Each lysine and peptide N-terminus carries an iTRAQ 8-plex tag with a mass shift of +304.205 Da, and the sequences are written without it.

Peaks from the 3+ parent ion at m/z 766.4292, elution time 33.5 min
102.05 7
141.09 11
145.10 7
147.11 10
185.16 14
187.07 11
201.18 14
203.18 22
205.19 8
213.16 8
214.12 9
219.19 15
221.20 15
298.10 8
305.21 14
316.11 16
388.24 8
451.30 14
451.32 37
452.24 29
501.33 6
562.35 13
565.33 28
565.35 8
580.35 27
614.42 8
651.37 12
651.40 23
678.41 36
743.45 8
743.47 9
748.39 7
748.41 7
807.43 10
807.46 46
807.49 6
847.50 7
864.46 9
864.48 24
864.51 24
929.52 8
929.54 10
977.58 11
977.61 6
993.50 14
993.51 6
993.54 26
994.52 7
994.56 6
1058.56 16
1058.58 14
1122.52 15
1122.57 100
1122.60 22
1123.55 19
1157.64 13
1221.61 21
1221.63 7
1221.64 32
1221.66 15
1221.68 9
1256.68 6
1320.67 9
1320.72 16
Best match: M[Oxidation]LLEGEEVVIVNAEK
Chance of being right: 0.99
Molecular formula: C87[13C]14H173N23[15N]2O32S | Error: -6.6 ppm | Explained intensity: 59% | Bonds covered: 13 of 14 | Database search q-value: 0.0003 | Order not fixed by the main ion series: V11-N12
Fragment assignments:
1122.57	b7
807.46	b4
451.32	y1
678.41	b3
452.24	b1
565.33	b2
580.35	y2
993.54	b6
864.48	b5
864.51	y5
651.40	y3
1058.56	b7-CH4SO
1320.72	b9
316.11	EGE internal
185.16	VI-CO internal
1157.64	b8-CH4SO
562.35	y2-H2O
187.07	EG internal
977.58	y6
214.12	VN internal
213.16	VI internal
614.42	b3-CH4SO
298.10	EGE-H2O internal
929.52	b6-CH4SO
748.41	y4-NH3
102.05	imm. E
847.50	y5-NH3
1221.63	b8
501.33	b2-CH4SO

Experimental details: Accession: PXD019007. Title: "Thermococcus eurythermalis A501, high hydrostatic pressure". Origin (species): Thermococcus eurythermalis. Experimental condition: strain: A501; material: cells; medium: Thermococcales rich medium; genome: CP008887-CP008888. Digestion enzyme: trypsin. The mass spectrometer was TripleTOF 5600.